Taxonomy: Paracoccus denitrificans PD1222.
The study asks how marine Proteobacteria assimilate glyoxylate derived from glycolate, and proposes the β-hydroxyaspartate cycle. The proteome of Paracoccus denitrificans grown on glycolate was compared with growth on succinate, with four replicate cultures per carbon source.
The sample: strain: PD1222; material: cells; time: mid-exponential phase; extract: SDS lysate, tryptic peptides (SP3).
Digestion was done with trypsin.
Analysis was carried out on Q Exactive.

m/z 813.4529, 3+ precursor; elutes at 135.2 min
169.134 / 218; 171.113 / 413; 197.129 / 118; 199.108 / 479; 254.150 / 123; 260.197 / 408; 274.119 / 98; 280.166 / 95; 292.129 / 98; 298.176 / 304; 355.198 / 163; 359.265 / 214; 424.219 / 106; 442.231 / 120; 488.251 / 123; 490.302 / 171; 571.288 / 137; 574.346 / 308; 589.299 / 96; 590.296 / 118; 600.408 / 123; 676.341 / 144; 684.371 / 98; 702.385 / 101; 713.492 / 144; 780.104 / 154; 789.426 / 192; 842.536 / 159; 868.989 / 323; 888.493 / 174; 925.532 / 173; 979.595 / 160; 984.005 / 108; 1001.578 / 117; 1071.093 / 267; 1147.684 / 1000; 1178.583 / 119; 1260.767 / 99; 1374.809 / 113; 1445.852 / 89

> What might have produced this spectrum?
TPVGSFLGSFANLPAHELGAIVLK
Reliability: 0.99

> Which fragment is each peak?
{"y2+": 260.197, "y3+": 359.265, "y6+": 600.408, "y7+": 713.492, "y8+": 842.536, "y9+": 979.595, "y9++": 490.302, "y11+": 1147.684, "y11++": 574.346, "y12+": 1260.767, "y13+": 1374.809, "y14+": 1445.852, "y17++": 868.989, "y18++": 925.532, "y21++": 1071.093, "b2+": 199.108, "b3+": 298.176, "b4+": 355.198, "b5+": 442.231, "b6+": 589.299, "b7+": 702.385, "b12+": 1178.583, "b20++": 984.005, "b3-H2O+": 280.166, "b5-H2O+": 424.219, "b6-H2O+": 571.288, "b7-H2O+": 684.371, "a2+": 171.113, "int(PV-CO)": 169.134, "int(PV)": 197.129, "int(PVG)": 254.150, "int(GSF-H2O)": 274.119, "int(GSF)": 292.129, "int(PVGSF)": 488.251}

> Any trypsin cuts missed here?
No missed sites.

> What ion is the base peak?
m/z 1147.684, ion y11+, the last 11 residues (PAHELGAIVLK), charge 1+.

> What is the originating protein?
Acetyl-CoA acetyltransferase (phaA, P54810), residues 12 to 35.

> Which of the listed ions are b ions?
b2, b3, b4, b5, b6, b7, b12 and b20.